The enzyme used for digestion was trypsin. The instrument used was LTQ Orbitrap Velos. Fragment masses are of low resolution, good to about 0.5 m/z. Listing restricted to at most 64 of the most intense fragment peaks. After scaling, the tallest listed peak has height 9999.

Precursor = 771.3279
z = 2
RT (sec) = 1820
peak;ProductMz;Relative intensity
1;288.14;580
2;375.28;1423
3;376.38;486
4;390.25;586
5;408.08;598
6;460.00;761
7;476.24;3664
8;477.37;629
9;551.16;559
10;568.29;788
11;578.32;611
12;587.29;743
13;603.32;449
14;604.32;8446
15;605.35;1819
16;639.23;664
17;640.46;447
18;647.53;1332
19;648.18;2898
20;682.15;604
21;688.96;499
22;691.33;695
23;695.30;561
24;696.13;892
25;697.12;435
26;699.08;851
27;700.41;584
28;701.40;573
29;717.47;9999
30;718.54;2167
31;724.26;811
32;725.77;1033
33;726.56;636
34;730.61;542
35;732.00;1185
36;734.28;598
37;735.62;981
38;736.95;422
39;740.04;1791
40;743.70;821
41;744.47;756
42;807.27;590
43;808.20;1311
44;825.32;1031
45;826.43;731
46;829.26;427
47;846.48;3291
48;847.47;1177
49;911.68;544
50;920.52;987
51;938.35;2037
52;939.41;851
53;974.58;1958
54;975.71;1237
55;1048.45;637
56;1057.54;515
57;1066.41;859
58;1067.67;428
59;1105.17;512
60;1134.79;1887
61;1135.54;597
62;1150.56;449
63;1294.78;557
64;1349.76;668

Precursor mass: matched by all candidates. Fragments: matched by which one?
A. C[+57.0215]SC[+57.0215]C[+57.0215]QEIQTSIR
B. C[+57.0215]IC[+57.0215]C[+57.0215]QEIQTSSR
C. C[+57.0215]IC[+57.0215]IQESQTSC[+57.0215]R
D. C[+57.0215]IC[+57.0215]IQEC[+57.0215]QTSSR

Best fit: A
b and y ions matched to peaks: 17 for A, 2 for B, 1 for C and 2 for D.

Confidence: 99%
Peak labels: 717.47 is y6 | 604.32 is y5 | 476.24 is y4 | 846.48 is y7 | 648.18 is y10++ | 718.54 is y6 M+1 | 938.35 is b7 | 974.58 is y8 | 605.35 is y5 M+1 | 375.28 is y3 | 808.20 is b6-NH3 | 975.71 is y8 M+1 | 847.47 is y7 M+1 | 825.32 is b6 | 696.13 is b5 | 1066.41 is b8 | 939.41 is b7 M+1 | 587.29 is y5-NH3 | 691.33 is y11++ | 1048.45 is b8-H2O | 477.37 is y4 M+1 | 408.08 is b3 | 807.27 is b6-H2O | 390.25 is b3-H2O | 700.41 is y6-NH3 | 288.14 is y2 | 551.16 is b4-NH3 | 376.38 is y3 M+1 | 1150.56 is b9-NH3 | 697.12 is b5 M+1